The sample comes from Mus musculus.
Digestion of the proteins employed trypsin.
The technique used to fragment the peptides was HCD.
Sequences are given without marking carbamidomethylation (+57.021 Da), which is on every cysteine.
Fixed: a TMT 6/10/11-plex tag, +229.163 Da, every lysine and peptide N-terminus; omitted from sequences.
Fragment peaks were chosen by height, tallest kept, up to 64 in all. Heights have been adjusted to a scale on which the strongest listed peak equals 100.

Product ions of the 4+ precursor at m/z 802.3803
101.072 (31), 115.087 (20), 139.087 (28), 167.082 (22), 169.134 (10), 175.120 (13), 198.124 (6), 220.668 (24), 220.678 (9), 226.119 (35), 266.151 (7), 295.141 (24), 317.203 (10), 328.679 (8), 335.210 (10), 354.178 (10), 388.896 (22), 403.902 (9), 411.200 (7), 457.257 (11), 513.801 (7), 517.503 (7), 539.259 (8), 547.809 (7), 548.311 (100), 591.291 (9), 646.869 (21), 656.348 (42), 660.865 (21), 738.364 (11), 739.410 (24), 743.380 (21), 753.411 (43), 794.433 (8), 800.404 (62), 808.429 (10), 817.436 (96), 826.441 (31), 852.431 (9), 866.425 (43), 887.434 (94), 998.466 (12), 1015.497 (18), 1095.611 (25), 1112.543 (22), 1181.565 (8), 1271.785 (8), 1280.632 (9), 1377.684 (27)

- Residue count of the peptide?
  It has 26 residues.

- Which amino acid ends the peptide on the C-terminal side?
  Residue: arginine (R).

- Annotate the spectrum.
  101.07 imm Q, 175.12 y1, 198.12 PQ-CO internal, 226.12 PQ internal, 317.20 b1, 328.68 y5²⁺, 354.18 QQP internal, 411.20 PQGQ internal, 457.26 b6²⁺, 513.80 b7²⁺, 539.26 PQGQQ internal, 548.31 b8-H3PO4²⁺, 591.29 y11-H3PO4²⁺, 656.35 y5, 660.87 b10-H3PO4²⁺, 738.36 b11²⁺, 743.38 y6, 753.41 b12-H3PO4²⁺, 800.40 y7, 817.44 b13-H3PO4²⁺, 866.43 b13²⁺, 887.43 y8, 998.47 y9-NH3, 1015.50 y9, 1095.61 b8-H3PO4, 1112.54 y10, 1181.57 y11-H3PO4, 1280.63 y12-H3PO4, 1377.68 y13-H3PO4

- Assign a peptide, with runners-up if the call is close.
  {"SPSQQRLS[Phospho]PQGQQPVS[Phospho]PQSGSPQQQR": "fairly high, 95%"}

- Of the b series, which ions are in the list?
  b1, b6, b7, b11 and b13.

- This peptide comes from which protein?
  Synapsin-3 (Syn3, Q8JZP2), residues 454 to 479.